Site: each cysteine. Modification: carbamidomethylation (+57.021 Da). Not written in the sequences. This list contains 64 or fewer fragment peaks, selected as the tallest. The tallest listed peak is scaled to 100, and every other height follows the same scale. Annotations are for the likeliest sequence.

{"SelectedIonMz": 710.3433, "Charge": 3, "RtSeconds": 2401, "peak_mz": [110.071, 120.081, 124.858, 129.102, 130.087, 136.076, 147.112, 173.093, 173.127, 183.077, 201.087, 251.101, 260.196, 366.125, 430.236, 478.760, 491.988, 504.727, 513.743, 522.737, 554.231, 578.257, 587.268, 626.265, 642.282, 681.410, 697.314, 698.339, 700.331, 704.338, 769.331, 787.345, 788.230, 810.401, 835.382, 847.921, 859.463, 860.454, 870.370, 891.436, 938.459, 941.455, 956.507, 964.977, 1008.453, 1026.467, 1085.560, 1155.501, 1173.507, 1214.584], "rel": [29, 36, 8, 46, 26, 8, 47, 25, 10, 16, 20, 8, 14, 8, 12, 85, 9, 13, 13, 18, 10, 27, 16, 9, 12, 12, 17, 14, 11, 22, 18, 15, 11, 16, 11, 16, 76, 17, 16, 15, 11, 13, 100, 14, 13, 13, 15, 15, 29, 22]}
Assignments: 147.112 [y1 +K] | 260.196 [y2 +L] | 859.463 [y7] | 430.236 [y7++] | 956.507 [y8 +P] | 478.760 [y8++] | 1085.560 [y9 +E] | 1214.584 [y10 +E] | 847.921 [y14++] | 891.436 [y15++ +S] | 964.977 [y16++ +F] | 201.087 [b2 +EA] | 787.345 [b7] | 522.737 [b9++ +KE] | 1173.507 [b10 +E] | 587.268 [b10++] | 129.102 [y1-H2O] | 130.087 [y1-NH3] | 183.077 [b2-H2O] | 554.231 [b5-H2O] | 769.331 [b7-H2O] | 1026.467 [b9-H2O] | 513.743 [b9-H2O++] | 1155.501 [b10-H2O] | 578.257 [b10-H2O++] | 870.370 [b15-NH3++] | 173.093 [a2] | 704.338 [parent-H2O+++] | 110.071 [Imm-H] | 120.081 [Imm-F]
Possible identities:
#1 EAFSHSQKEEPPEMELLK (prob. 99%)
Modifications: none; Explained intensity: 78%; Order taken from the database: E1-A2, H5-Q7, P12-L16

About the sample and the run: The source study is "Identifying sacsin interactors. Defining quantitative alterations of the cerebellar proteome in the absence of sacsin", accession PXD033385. Organisms in this study: Homo sapiens and Mus musculus. Experimental condition: strain: C57BL/6; material: cerebellum; genotype: Sacs knockout; extract: whole tissue lysate (8 M urea); method: Orbitrap Exploris 480. Proteolysis: trypsin. Fragmentation mode: HCD.